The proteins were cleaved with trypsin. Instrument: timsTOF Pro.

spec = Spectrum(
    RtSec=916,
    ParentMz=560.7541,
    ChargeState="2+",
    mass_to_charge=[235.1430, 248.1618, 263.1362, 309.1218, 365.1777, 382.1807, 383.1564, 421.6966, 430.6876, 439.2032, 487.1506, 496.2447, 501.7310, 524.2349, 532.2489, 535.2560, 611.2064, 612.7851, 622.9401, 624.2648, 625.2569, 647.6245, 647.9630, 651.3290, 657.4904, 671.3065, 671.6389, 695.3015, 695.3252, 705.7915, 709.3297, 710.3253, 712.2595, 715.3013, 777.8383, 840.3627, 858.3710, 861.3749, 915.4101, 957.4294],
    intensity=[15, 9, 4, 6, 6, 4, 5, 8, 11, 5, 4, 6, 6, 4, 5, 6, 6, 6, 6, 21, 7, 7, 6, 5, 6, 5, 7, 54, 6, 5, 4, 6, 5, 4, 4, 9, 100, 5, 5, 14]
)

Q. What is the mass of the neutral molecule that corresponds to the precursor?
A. 1119.494 Da, from (m/z − 1.00728) × 2.

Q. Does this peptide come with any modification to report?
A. Yes. To report: carbamidomethylation on C5.

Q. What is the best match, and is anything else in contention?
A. YVYAC[+57.0215]TDTK (confidence 99%)

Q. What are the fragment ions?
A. a2 235.1430 | y2 248.1618 | b2 263.1362 | y5 624.2648 | y6 695.3015 | y7-H2O 840.3627 | y7 858.3710 | y8 957.4294

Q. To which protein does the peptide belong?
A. 6-phosphogluconolactonase (BKM63_22745, A0A1J7CDP4), residues 74 to 82; the same sequence is also encoded elsewhere (other genes: 1).

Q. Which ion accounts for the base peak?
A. The peak at m/z 858.3710 comes from y7, that is, the last 7 residues (YACTDTK), charge 1+.

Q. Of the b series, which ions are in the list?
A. b2.

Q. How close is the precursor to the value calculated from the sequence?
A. Theoretical m/z = 560.7526, thus error = +2.7 ppm.